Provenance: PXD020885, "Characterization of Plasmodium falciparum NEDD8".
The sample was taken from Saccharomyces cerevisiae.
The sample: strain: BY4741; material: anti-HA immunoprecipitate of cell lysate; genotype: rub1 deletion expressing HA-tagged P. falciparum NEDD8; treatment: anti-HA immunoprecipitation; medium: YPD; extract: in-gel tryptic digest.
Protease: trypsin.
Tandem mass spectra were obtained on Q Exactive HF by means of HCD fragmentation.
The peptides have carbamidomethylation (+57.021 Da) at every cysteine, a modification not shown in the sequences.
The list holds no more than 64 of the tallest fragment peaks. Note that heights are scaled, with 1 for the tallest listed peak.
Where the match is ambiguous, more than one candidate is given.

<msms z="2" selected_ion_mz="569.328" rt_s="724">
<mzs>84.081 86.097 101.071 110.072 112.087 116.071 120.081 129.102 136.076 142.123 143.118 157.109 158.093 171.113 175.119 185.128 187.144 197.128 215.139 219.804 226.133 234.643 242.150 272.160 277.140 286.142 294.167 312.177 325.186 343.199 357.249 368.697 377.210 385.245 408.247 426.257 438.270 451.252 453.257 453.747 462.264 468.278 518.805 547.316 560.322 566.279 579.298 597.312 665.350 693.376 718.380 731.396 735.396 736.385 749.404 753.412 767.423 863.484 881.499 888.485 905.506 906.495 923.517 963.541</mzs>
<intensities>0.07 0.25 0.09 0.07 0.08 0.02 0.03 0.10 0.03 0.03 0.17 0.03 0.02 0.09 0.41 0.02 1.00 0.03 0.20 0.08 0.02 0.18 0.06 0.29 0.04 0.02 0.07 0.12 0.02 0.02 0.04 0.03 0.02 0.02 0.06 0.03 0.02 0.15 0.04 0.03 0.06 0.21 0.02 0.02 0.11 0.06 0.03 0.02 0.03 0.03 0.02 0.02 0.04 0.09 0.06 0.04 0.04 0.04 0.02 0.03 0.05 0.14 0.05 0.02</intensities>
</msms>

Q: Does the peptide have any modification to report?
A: Modifications to report: none.

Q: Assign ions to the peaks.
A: a2 = 187.144, y1 = 175.119, b3 = 272.160, immonium L/I = 86.097, y3 = 468.278, b2 = 215.139, IG-CO internal = 143.118, y3-NH3 = 451.252, y8-NH3 = 906.495, precursor-H2O^2 = 560.322, y6-NH3 = 736.385, IG internal = 171.113, immonium R-NH3 = 112.087, immonium H = 110.072, HR internal = 294.167, y8^2 = 462.264, y4-NH3 = 566.279, GIA internal = 242.150, y8-H2O = 905.506, y8 = 923.517, a4 = 357.249, y6-H2O = 735.396, y8-H2O^2 = 453.257, y6 = 753.412, y8-NH3^2 = 453.747, y5-NH3 = 665.350, b2-H2O = 197.128, y1-H2O = 157.109, y6-NH3^2 = 368.697, y6^2 = 377.210, y1-NH3 = 158.093, y9^2 = 518.805, b5-H2O = 438.270, b9 = 963.541, b4 = 385.245, IA internal = 185.128, AVD internal = 286.142

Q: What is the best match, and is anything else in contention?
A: TIGIAVDHRR (99%)

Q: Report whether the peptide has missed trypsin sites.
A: No cut occurred after R9, so the count is 1.